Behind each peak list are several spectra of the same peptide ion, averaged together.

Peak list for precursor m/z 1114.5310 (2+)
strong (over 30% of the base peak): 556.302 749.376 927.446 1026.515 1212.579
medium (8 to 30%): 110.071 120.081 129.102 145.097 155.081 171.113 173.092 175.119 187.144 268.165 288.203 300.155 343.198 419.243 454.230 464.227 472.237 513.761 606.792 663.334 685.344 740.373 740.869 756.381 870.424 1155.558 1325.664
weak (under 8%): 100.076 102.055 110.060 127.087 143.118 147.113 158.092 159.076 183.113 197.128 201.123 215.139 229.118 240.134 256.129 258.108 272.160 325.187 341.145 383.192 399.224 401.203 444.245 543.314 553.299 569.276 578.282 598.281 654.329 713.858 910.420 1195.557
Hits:
#1 VEADC(cam)RATLGEVGNAEHMLR - firm
Calculated monoisotopic mass: 2227.0474 Da; Intensity explained: 80%; Bond coverage: 16 of 19; Protein's organism: Escherichia coli; Stretches of unproven order: V1-E2, D4-R6
Identified fragments: 102.06: immonium E | 110.07: immonium H | 143.12: internal LG-CO | 145.10: internal AT-CO | 155.08: internal AT-H2O | 158.09: y1-NH3 | 171.11: internal LG | 173.09: internal AT | 175.12: y1 | 187.14: internal TL-CO | 197.13: internal TL-H2O | 201.12: a2 | 215.14: internal TL | 229.12: b2 | 272.16: a3 | 288.20: y2 | 300.16: b3 | 343.20: internal ATLG | 399.22: internal LGEV | 401.20: internal TLGE | 419.24: y3 | 556.30: y4 | 569.28: y10-H2O++ | 578.28: y10++ | 598.28: y11-NH3++ | 606.79: y11++ | 654.33: y12-H2O++ | 663.33: y12++ | 685.34: y5 | 713.86: y13++ | 740.37: y14-H2O++ | 740.87: y14-NH3++ | 749.38: y14++ | 756.38: y6 | 870.42: y7 | 910.42: y8-NH3 | 927.45: y8 | 1026.52: y9 | 1155.56: y10 | 1195.56: y11-NH3 | 1212.58: y11 | 1325.66: y12

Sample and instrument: The sample material stems from Escherichia coli. Precursors were fragmented using HCD.